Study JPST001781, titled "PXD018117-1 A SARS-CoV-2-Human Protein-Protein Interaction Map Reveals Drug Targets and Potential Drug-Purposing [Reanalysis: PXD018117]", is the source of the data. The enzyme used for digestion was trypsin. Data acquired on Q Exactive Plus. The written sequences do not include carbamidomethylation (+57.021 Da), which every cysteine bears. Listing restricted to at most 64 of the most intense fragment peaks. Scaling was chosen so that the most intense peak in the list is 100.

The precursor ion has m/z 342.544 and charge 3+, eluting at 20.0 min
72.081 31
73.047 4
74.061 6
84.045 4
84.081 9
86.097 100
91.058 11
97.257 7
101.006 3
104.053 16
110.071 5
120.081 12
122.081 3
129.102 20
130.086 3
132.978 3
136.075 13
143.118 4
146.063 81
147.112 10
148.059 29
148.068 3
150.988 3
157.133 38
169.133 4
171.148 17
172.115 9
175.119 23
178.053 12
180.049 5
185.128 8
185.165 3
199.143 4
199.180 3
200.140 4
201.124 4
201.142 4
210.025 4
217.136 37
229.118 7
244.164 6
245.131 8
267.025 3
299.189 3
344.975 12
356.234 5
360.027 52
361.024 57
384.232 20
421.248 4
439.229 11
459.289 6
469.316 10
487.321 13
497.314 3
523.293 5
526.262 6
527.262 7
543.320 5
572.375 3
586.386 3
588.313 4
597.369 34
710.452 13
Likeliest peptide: AIMLGAKPPK (high, 99%)
PTMs: none; Formula: C47H84N12O11S; Calculated monoisotopic mass: 1024.6103 Da; Explained intensity: 32%; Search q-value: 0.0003; Precursor neutral mass: 1024.610 Da; Stretches of unproven order: A1-I2, G5-A6, K7-P8
Fragment matches:
147.11,y1
74.06,y1^2
244.16,y2
469.32,y4
597.37,y6
299.19,y6^2
710.45,y7
421.25,y8^2
185.13,b2
129.10,y1-H2O
130.09,y1-NH3
157.13,a2
84.08,immonium K-NH3
86.10,immonium L/I
104.05,immonium M